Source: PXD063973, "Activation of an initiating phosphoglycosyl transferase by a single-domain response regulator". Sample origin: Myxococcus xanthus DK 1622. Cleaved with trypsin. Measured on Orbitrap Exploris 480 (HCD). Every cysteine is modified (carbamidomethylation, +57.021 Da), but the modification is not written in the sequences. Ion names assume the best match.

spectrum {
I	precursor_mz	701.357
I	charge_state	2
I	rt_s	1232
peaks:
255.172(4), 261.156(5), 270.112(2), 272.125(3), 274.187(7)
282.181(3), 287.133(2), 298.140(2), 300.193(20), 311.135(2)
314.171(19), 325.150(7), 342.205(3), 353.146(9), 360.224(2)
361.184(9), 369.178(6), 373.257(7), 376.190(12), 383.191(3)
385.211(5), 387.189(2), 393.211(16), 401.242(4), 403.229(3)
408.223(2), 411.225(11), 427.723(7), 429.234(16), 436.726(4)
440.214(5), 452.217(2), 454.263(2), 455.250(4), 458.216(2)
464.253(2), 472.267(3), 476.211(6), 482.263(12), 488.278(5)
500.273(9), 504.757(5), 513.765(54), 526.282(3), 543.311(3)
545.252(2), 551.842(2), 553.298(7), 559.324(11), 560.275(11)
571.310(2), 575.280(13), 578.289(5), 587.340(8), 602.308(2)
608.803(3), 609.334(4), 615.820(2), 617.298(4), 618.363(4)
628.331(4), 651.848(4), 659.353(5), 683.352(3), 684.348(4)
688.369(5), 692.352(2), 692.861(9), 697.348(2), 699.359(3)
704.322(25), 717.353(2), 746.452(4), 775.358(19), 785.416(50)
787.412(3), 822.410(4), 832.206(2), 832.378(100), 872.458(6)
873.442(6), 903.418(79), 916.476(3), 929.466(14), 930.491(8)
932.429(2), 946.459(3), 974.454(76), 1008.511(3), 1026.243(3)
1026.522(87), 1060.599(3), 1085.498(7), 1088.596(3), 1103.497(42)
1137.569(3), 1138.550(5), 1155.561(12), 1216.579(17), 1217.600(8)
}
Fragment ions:
mz,ion
274.187,y2+
298.140,int(PEA)
314.171,int(DVV)
373.257,y3+
376.190,b3+
383.191,int(VEPG)
385.211,int(ADVV)
393.211,y7++
427.723,y8-H2O++
436.726,y8++
488.278,y4+
504.757,y10-H2O++
513.765,y10++
559.324,y5+
578.289,y11++
617.298,b6+
688.369,y6+
692.352,precursor-H2O++
785.416,y7+
872.458,y8+
929.466,y9+
1008.511,y10-H2O+
1026.522,y10+
1137.569,y11-H2O+
1138.550,y11-NH3+
1155.561,y11+
Proposed peptides: {"FVEPGSPEADVVR": "near certain, 99%"}
Elemental formula: C62H96N16O21 | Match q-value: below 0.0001 | Taxon: Myxococcus xanthus